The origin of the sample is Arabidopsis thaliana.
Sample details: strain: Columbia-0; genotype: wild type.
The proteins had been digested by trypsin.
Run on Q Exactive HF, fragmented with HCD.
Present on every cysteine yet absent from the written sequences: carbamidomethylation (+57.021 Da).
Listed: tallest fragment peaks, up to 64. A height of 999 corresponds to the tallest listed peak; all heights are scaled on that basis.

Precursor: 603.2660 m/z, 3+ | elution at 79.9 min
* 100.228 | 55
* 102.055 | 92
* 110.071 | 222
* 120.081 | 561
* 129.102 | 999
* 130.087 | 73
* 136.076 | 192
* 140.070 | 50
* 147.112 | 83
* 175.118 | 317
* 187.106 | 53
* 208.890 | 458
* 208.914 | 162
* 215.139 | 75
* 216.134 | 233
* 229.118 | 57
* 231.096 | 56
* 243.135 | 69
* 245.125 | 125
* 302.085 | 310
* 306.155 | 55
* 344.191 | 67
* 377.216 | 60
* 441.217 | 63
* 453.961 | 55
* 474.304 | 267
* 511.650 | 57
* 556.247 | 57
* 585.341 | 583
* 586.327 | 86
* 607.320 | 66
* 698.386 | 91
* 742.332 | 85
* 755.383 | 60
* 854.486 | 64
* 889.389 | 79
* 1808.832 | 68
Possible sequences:
1) SKEESDDKFWDFM[Oxidation]K (90%)
Monoisotopic mass: 1806.7771 Da | Precursor error: -0.5 ppm | Matched intensity: 39% | Neutral mass: 1806.776 Da
What each peak is: 102.055 -> imm E, 120.081 -> imm F, 129.102 -> y1-H2O+, 130.087 -> y1-NH3+, 147.112 -> y1+, 216.134 -> b2+, 377.216 -> y3-CH4SO+, 441.217 -> y3+, 556.247 -> y4+, 742.332 -> y5+, 889.389 -> y6+